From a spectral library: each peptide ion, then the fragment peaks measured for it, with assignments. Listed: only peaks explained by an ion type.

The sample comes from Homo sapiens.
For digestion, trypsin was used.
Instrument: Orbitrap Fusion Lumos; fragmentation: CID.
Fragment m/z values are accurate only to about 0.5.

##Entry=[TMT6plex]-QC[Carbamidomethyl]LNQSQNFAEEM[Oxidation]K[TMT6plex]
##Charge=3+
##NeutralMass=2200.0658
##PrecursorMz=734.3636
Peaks
376.36 [14%] [y1] / 523.43 [20%] [y2] / 524.39 [5%] [y2 isotope] / 557.60 [7%] [y7(2+)] / 602.09 [14%] [b8(2+)] /
631.46 [6%] [b3] / 632.40 [3%] [b3 isotope] / 652.45 [21%] [y3] / 653.43 [11%] [y3 isotope] / 675.76 [100%] [b9(2+)] /
702.23 [17%] [b10-18(2+)] / 711.24 [22%] [b10(2+)] / 717.50 [4%] [a4] / 745.44 [4%] [b4] / 763.45 [4%] [y4-18] /
781.51 [20%] [y4] / 782.49 [11%] [y4 isotope] / 834.55 [4%] [y5-18] / 852.51 [21%] [y5] / 853.53 [12%] [y5 isotope] /
873.56 [9%] [b5] / 960.60 [4%] [b6] / 999.57 [4%] [y6] / 1088.65 [6%] [b7] / 1113.65 [3%] [y7] /
1114.64 [3%] [y7 isotope] / 1202.65 [3%] [b8] / 1349.76 [3%] [b9] / 1420.76 [3%] [b10]
Probability: 99%

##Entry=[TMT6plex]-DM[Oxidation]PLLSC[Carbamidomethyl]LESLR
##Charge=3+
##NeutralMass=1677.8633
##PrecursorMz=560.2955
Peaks
175.11 [5%] [y1] / 288.25 [9%] [y2] / 295.23 [11%] [b3(2+)] / 375.29 [46%] [y3] / 376.31 [9%] [y3 isotope] /
389.32 [11%] [y6(2+)] / 408.33 [100%] [b5(2+)] / 432.84 [43%] [y7(2+)] / 442.93 [8%] [b6-18(2+)] / 451.73 [44%] [b6(2+)] /
480.35 [8%] [y8-18(2+)] / 486.38 [5%] [y4-18] / 489.39 [23%] [y8(2+)] / 492.29 [65%] [b2] / 504.34 [60%] [y4] /
522.88 [27%] [b7-18(2+)] / 531.67 [12%] [b7(2+)] / 554.35 [16%] [parent-18(3+)] / 588.40 [25%] [b8(2+)] / 617.41 [49%] [y5] /
618.34 [9%] [y5 isotope] / 643.95 [4%] [b9-18(2+)] / 652.96 [37%] [b9(2+)] / 687.44 [8%] [b10-18(2+)] / 696.50 [14%] [b10(2+)] /
702.45 [51%] [b4] / 744.06 [25%] [b11-18(2+)] / 753.10 [9%] [b11(2+)] / 777.47 [31%] [y6] / 815.55 [56%] [b5] /
816.58 [5%] [b5 isotope] / 846.48 [6%] [y7-18] / 864.53 [93%] [y7] / 865.48 [11%] [y7 isotope] / 902.60 [11%] [b6] /
959.57 [14%] [y8-18] / 977.58 [62%] [y8] / 978.59 [10%] [y8 isotope] / 1062.62 [7%] [b7]
Probability: 99%

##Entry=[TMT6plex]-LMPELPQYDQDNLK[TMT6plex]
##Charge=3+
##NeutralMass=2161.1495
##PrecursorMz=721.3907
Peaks
343.26 [5%] [b1] / 376.31 [60%] [y1] / 377.29 [12%] [y1 isotope] / 474.34 [14%] [b2] / 475.32 [5%] [b2 isotope] /
489.41 [16%] [y2] / 563.06 [17%] [y7(2+)] / 601.70 [22%] [b8(2+)] / 603.49 [22%] [y3] / 675.71 [100%] [y9(2+)] /
700.43 [16%] [b4] / 813.55 [89%] [b5] / 893.91 [13%] [b13(2+)] / 944.57 [6%] [y6-17] / 961.62 [13%] [y6] /
962.63 [9%] [y6 isotope] / 1038.64 [15%] [b7] / 1201.69 [5%] [b8]
Probability: 99%

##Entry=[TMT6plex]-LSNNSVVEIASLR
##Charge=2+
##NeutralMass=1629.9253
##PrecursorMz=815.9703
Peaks
315.31 [10%] [a1] / 343.29 [19%] [b1] / 358.24 [4%] [y3-17] / 430.33 [11%] [b2] / 446.30 [7%] [y4] /
544.37 [11%] [b3] / 559.41 [50%] [y5] / 658.38 [13%] [b4] / 688.47 [14%] [y6] / 717.47 [5%] [a5] /
727.41 [7%] [b5-18] / 745.47 [21%] [b5] / 787.58 [18%] [y7] / 807.35 [100%] [parent-18(2+)] / 826.62 [4%] [b6-18] /
844.54 [38%] [b6] / 886.65 [11%] [y8] / 943.62 [30%] [b7] / 973.62 [18%] [y9] / 1044.69 [5%] [a8] /
1055.63 [4%] [b8-17] / 1070.61 [4%] [y10-17] / 1072.69 [77%] [b8] / 1087.70 [19%] [y10] / 1184.64 [6%] [y11-17] /
1185.74 [26%] [b9] / 1201.74 [19%] [y11] / 1238.76 [5%] [b10-18] / 1256.78 [20%] [b10] / 1270.73 [4%] [y12-18] /
1271.75 [4%] [y12-17] / 1288.76 [82%] [y12] / 1289.87 [6%] [y12 isotope] / 1325.76 [10%] [b11-18] / 1343.79 [12%] [b11] /
1438.92 [14%] [b12-18] / 1456.83 [8%] [b12]
Probability: 99%